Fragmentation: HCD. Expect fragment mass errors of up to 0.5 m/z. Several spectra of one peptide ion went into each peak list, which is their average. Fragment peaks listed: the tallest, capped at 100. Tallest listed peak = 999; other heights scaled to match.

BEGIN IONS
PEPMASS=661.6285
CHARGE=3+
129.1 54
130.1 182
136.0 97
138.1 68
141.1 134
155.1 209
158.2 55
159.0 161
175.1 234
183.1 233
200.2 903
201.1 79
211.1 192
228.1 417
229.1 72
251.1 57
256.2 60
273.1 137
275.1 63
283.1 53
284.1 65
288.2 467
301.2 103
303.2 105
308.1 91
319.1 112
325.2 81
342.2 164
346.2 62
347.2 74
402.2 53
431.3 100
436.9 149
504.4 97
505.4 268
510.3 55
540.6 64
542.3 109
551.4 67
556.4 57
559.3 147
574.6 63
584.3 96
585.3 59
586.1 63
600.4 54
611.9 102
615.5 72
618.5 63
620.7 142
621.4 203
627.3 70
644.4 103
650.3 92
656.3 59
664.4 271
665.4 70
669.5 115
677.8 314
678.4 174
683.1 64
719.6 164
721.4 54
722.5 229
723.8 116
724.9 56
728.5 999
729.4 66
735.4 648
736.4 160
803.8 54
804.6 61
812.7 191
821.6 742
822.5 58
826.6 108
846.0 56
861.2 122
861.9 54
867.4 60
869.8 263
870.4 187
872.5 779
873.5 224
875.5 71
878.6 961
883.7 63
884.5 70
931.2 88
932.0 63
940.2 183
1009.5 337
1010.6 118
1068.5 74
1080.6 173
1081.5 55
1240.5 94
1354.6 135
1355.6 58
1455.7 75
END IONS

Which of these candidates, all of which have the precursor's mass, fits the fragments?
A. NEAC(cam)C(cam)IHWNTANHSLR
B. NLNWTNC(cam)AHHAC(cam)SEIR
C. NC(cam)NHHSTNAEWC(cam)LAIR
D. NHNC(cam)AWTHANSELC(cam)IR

Result: B, NLNWTNC(cam)AHHAC(cam)SEIR. b and y ions that find a matching peak: 7 for A, 22 for B, 5 for C and 6 for D.

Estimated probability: 99%
Peak identities: 158.2 = y1-NH3, 159.0 = Imm-W, 175.1 = y1, 200.2 = a2, 211.1 = b2-NH3, 228.1 = b2, 288.2 = y2, 325.2 = b3-NH3, 342.2 = b3, 436.9 = y7²⁺, 504.4 = y4, 505.4 = y8²⁺, 510.3 = b4-H2O, 556.4 = b9²⁺, 611.9 = y10-H2O²⁺, 620.7 = y10²⁺, 664.4 = y5, 665.4 = y5 13C, 677.8 = y11²⁺, 728.5 = y12²⁺, 735.4 = y6, 736.4 = y6 13C, 821.6 = y13²⁺, 872.5 = y7, 873.5 = y7 13C, 878.6 = y14²⁺, 1009.5 = y8, 1010.6 = y8 13C, 1080.6 = y9, 1081.5 = y9 13C, 1240.5 = y10, 1354.6 = y11, 1355.6 = y11 13C, 1455.7 = y12